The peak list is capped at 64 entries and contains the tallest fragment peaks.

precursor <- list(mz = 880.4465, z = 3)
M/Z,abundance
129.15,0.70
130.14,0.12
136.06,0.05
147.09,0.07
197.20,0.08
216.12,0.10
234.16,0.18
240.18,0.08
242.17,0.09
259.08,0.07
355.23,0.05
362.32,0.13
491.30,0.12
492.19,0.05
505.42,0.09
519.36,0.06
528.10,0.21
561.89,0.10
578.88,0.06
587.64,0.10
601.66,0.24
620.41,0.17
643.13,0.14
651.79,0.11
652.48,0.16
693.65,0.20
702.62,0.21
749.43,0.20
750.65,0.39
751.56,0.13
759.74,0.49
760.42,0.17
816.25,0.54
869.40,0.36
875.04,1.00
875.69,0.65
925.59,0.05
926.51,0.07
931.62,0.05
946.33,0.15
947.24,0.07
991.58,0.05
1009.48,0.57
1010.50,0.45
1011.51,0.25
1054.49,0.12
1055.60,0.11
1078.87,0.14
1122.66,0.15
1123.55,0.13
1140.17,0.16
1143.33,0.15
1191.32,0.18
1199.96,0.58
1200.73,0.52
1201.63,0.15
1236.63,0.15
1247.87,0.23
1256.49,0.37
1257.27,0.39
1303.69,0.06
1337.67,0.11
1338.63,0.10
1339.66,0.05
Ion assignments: y1 147.09, y2 234.16, y3 362.32, y4 491.30, y5 620.41, y6 749.43, y8 1009.48, y8++ 505.42, y9 1122.66, y9++ 561.89, y10 1236.63, y11 1337.67, y18++ 1078.87, y19++ 1143.33, y20++ 1199.96, y21++ 1256.49, b2 242.17, b3 355.23, b8 925.59, b9 1054.49, b9++ 528.10, b10++ 601.66, b11++ 651.79, b12++ 702.62, b13++ 759.74, b14++ 816.25, b16++ 946.33, b19+++ 760.42, y1-H2O 129.15, y2-H2O 216.12, y8-H2O 991.58, b11-H2O++ 643.13, b12-H2O++ 693.65, b13-H2O++ 750.65, y11 M+1 1338.63
Ranking:
  KLLEDRVAEFTTNLMEEEEKSK (prob. 99%)
Mods: none | Calculated mass: 2638.3160 Da | Precursor error: +0.6 ppm | Bond coverage: 17 of 21 | Protein: Myosin-9 (Myh9, Q8VDD5) | Protein positions: 995-1016 | Taxon: Mus musculus | Observed mass: 2638.318 Da

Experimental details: The sample under study is from Mus musculus. Conditions of this sample: strain: TX1072 female embryonic stem cell line or derived clone; material: embryonic stem cell nuclear extract; extract: anti-FLAG immunoprecipitation, on-bead digest. Digestion of the proteins employed trypsin. Mass spectrometer Orbitrap Fusion, fragmentation HCD. Fragments were measured at unit resolution, so match them within 0.5 m/z.